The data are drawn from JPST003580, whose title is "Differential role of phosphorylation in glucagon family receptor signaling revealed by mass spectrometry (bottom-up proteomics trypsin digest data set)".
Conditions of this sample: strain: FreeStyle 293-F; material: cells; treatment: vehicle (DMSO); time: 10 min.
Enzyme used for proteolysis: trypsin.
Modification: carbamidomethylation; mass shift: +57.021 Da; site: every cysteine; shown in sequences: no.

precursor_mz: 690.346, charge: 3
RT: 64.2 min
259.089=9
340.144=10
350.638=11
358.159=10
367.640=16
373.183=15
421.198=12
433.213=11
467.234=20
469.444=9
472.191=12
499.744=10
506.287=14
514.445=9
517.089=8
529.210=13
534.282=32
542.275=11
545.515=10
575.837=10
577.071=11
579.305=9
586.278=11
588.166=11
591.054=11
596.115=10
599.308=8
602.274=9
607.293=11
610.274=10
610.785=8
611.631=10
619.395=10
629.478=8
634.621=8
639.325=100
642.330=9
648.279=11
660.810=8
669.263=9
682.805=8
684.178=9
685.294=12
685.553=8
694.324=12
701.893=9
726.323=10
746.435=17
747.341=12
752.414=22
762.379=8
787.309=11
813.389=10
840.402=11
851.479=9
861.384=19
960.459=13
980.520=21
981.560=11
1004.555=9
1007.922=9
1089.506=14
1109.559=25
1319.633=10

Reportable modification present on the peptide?
Modifications to report: none.

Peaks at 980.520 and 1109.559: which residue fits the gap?
The spacing comes out at 129.039. That corresponds to glutamate (E), residue mass 129.043.

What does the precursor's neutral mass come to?
It comes to 2068.016 Da, via (m/z − 1.00728) × 3.

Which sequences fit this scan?
FKPDCVNVEEVLPHWLS
Estimated confidence: 0.99
Other contenders: none in contention

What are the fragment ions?
m/z 542.275: y4
m/z 639.325: y5
m/z 752.414: y6
m/z 851.479: y7
m/z 980.520: y8
m/z 1109.559: y9
m/z 648.279: b5
m/z 747.341: b6
m/z 861.384: b7
m/z 960.459: b8
m/z 1089.506: b9
m/z 840.402: y14-NH3++
m/z 358.159: VEE internal
m/z 421.198: PHW internal
m/z 534.282: LPHW internal
m/z 685.294: PDCVNV internal

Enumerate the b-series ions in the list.
b5, b6, b7, b8 and b9.

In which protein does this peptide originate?
Importin-5 (IPO5, O00410), residues 982 to 998.

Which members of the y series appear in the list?
y4, y5, y6, y7, y8 and y9.